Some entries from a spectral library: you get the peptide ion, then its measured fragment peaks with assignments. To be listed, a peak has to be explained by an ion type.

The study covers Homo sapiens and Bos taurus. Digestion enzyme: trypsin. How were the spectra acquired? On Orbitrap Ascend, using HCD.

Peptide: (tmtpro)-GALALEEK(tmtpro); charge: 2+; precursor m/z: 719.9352
peak 451.3139 I=100 y1
peak 433.2733 I=78 b2
peak 893.5208 I=61 y5
peak 305.2145 I=57 cleaved tag
peak 730.4807 I=57 b5
peak 580.3586 I=56 y2
peak 711.4374 I=54 p-17^2
peak 546.3550 I=53 b3
peak 859.5193 I=46 b6
peak 1006.6064 I=40 y6
peak 709.4084 I=35 y3
ID confidence: confident

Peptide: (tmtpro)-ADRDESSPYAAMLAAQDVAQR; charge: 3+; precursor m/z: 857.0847
peak 734.3502 I=100 b11^2
peak 799.8688 I=69 b12^2
peak 473.2765 I=61 y4
peak 698.8295 I=56 b10^2
peak 787.4005 I=54 y7
peak 971.5079 I=42 y9
peak 891.9262 I=35 b14^2
peak 663.3216 I=27 b9^2
peak 1102.5463 I=25 y10
peak 175.1183 I=24 y1
peak 1173.6082 I=20 y11
peak 716.3640 I=17 y6
peak 1048.9829 I=17 b17^2
peak 927.4556 I=16 b15^2
peak 588.3054 I=16 y5
peak 851.4152 I=15 p-17^3
peak 533.2573 I=14 b7^2
peak 1244.6224 I=13 y12
peak 446.2237 I=12 b5^2
peak 1065.5071 I=11 b7
peak 1467.6715 I=11 b11
peak 1039.9971 I=11 y19^2
peak 381.7038 I=10 b4^2
peak 374.2114 I=9 y3
ID confidence: confident

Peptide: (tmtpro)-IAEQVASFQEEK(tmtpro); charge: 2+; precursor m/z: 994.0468
peak 418.2917 I=100 b1
peak 985.5400 I=72 p-17^2
peak 845.4999 I=49 b5
peak 1142.6021 I=47 y7
peak 916.5241 I=44 b6
peak 746.4397 I=41 b4
peak 305.2122 I=37 cleaved tag
peak 1071.5499 I=34 y6
peak 618.3787 I=33 b3
peak 1569.8025 I=31 y11
peak 985.0354 I=26 p-18^2
peak 390.2988 I=22 a1
peak 489.3397 I=22 b2
peak 709.3994 I=21 y3
peak 1536.8030 I=19 b11
peak 1278.6760 I=18 b9
ID confidence: confident

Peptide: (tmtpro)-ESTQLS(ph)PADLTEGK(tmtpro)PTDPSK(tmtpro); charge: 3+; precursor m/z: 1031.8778
peak 635.3984 I=100 y3
peak 948.5261 I=46 y6
peak 932.4890 I=43 b6-98
peak 1181.6190 I=30 b17-98^2+i
peak 305.2119 I=25 cleaved tag
peak 999.2093 I=24 p-98^3
peak 1074.0375 I=19 b14^2+i
peak 451.3163 I=19 y1
peak 1024.5454 I=17 b14-98^2
peak 434.2533 I=16 b1
peak 1181.1099 I=16 b17-98^2
peak 891.0106 I=15 y11^2
peak 1230.1067 I=14 b17^2
peak 750.3950 I=13 b4
peak 1429.7445 I=12 b11-98
peak 863.4744 I=11 b5
peak 719.4253 I=10 y8^2
peak 1215.6169 I=9 b9-98
peak 1073.5369 I=9 b14^2
peak 1025.8651 I=8 p-18^3
peak 1313.5869 I=8 b9
ID confidence: confident